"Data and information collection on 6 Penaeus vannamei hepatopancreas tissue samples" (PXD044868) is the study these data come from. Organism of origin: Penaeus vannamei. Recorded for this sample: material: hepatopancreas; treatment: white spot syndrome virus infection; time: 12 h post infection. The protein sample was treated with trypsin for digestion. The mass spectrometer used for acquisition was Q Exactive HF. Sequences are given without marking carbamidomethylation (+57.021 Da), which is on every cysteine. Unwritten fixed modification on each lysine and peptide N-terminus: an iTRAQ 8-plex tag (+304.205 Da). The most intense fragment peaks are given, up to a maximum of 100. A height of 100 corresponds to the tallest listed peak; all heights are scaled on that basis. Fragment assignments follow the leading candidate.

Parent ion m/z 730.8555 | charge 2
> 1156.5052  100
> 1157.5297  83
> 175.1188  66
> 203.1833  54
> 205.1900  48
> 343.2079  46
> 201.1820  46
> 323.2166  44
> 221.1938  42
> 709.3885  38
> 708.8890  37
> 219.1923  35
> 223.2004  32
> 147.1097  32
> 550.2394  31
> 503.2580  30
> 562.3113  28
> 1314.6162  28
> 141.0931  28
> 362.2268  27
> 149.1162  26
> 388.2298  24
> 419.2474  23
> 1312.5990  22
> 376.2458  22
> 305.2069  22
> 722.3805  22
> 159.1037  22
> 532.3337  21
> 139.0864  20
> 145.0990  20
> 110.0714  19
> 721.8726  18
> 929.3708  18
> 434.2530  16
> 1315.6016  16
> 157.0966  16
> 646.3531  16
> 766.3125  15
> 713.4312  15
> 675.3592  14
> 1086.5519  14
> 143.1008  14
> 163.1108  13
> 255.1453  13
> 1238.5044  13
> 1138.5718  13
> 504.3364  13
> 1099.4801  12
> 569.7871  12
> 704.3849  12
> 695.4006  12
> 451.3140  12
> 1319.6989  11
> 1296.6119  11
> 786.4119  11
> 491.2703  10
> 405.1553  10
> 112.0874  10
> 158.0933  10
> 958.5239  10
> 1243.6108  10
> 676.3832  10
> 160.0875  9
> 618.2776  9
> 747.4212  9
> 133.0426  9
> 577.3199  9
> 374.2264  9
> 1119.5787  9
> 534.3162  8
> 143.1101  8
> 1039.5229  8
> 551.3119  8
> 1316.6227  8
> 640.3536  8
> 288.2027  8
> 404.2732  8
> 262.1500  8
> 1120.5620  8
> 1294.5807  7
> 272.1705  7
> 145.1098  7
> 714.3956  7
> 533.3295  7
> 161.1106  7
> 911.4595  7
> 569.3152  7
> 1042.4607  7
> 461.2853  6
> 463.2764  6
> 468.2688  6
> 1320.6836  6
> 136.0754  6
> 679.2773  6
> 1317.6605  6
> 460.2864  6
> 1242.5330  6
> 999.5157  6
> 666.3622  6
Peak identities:
175.1188 y1+
262.1500 y2+
550.2394 y5+
679.2773 y6+
766.3125 y7+
929.3708 y8+
1042.4607 y9+
1099.4801 y10+
419.2474 b2+
532.3337 b3+
695.4006 b4+
911.4595 b6+
1039.5229 b8+
158.0933 y1-NH3+
405.1553 y3-NH3+
504.3364 a3+
112.0874 immonium R-NH3
133.0426 immonium C(cam)
136.0754 immonium Y
Best match: GGLYSEGACSR
ID confidence: 0.99
Monoisotopic mass: 1459.7032 Da
Explained intensity: 16%
Source protein: GerA spore germination family protein (C7M84_000648, A0A3R7MET8)
Residues: 364-374
Neutral mass: 1459.696 Da